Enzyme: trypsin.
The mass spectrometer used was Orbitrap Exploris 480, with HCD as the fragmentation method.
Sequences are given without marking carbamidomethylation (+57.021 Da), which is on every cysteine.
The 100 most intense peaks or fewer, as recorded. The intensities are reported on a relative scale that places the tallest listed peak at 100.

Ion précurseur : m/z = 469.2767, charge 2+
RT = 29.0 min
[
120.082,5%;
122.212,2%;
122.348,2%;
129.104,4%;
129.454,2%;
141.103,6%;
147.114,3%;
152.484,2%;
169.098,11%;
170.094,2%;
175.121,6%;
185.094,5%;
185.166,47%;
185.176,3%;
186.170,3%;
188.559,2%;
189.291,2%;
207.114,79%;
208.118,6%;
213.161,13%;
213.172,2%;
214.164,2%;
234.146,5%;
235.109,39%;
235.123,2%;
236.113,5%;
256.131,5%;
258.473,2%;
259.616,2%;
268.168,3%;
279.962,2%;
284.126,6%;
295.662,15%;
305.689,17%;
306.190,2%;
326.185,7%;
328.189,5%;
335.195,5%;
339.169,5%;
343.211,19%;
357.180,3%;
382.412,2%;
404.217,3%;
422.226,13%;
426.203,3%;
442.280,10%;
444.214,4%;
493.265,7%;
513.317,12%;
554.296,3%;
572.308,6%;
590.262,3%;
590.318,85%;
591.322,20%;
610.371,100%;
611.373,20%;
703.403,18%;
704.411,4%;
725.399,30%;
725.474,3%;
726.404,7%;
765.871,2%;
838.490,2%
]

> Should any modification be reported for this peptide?
None.

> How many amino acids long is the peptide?
The peptide is 9 residues long.

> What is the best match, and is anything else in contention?
VIDPAVPAR, probability 99%

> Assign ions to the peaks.
y1	175.121
y3	343.211
y4	442.280
y5	513.317
y6	610.371
y6²⁺	305.689
y7	725.399
y8	838.490
b2	213.161
b3	328.189
y3-NH3	326.185
a2	185.166
int(PA-CO)	141.103
int(PA)	169.098
int(PAV)	268.168
int(DPA)	284.126
a2 13C	186.170
b2 13C	214.164
y6²⁺ 13C	306.190
y6 13C	611.373
y7 13C	726.404